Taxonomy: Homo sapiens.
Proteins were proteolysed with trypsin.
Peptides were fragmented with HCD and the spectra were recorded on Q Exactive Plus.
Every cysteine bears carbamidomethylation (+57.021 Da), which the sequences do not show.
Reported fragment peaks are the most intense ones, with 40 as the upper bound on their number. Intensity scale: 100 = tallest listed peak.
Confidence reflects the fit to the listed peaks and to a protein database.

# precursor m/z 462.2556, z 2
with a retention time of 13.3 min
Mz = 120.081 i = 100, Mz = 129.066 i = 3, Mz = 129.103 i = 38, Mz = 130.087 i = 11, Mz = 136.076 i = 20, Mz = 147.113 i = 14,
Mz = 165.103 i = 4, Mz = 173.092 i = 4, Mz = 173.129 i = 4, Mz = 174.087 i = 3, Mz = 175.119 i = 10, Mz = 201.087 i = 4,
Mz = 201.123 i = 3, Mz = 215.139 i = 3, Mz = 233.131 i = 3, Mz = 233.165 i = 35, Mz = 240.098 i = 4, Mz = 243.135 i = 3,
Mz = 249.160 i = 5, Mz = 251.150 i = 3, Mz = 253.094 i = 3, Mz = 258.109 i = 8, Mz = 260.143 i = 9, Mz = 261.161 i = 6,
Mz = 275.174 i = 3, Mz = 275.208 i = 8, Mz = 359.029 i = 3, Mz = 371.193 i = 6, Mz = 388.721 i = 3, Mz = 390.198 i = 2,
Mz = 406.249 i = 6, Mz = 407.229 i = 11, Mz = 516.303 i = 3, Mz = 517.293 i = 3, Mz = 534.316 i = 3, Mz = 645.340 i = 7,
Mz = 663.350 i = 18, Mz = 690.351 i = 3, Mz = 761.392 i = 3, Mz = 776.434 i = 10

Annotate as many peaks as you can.
147.113: y1, 275.208: y2, 406.249: y3, 663.350: y5, 776.434: y6, 388.721: y6++, 261.161: b2, 390.198: b3, 129.103: y1-H2O, 130.087: y1-NH3, 645.340: y5-H2O, 233.165: a2, 215.139: int(LE-CO), 240.098: int(EQ-H2O), 243.135: int(LE), 258.109: int(EQ), 260.143: int(MK), 371.193: int(LEQ), 120.081: Imm-F

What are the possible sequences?
FLEQMKK (99%)

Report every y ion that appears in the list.
y1, y2, y3, y5 and y6.

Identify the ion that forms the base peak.
m/z 120.081, ion Imm-F, the immonium ion of phenylalanine.

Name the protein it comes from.
eIF5-mimic protein 2 (BZW1, Q7L1Q6), residues 393 to 399.

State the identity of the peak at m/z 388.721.
m/z 388.721 represents y6++, namely the last 6 residues (LEQMKK), charge 2+.